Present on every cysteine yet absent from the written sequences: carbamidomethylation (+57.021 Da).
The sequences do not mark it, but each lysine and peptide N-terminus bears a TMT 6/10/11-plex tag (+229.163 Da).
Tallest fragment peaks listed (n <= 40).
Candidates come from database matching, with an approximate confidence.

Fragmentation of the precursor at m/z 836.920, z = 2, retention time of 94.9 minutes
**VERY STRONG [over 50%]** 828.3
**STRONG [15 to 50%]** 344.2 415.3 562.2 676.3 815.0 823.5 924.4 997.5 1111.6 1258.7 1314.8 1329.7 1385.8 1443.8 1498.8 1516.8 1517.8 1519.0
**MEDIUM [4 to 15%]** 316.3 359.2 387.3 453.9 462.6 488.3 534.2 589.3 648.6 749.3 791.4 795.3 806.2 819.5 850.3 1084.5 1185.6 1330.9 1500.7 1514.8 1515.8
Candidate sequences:
1) NAFNFTCTEAIR (0.99)
PTMs: only the fixed ones
Matched intensity: 71%
Source protein: glutamine--tRNA ligase (PAPYR_2615, A0ABQ8URK0)
Residues: 622-633
Species: Paratrimastix pyriformis
Measured neutral mass: 1671.825 Da
Order not shown by the fragments: none
Explained peaks:
316.3	a1
344.2	b1
359.2	y3
387.3	a2
415.3	b2
488.3	y4
534.2	a3
562.2	b3
589.3	y5
648.6	a4
676.3	b4
749.3	y6
795.3	a5
823.5	b5
828.3	precursor-H2O^2
850.3	y7
924.4	b6
997.5	y8
1084.5	b7
1111.6	y9
1185.6	b8
1258.7	y10
1314.8	b9
1329.7	y11
1385.8	b10
1498.8	b11

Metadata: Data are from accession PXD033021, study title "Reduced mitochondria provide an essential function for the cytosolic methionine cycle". The sample analysed here came from Paratrimastix pyriformis. Sample conditions: material: cells; tmt channels: differential centrifugation subcellular fractions (LOPIT). Digestion of the proteins employed trypsin. Instrument and fragmentation method: Orbitrap Fusion, CID. Expect fragment mass errors of up to 0.5 m/z.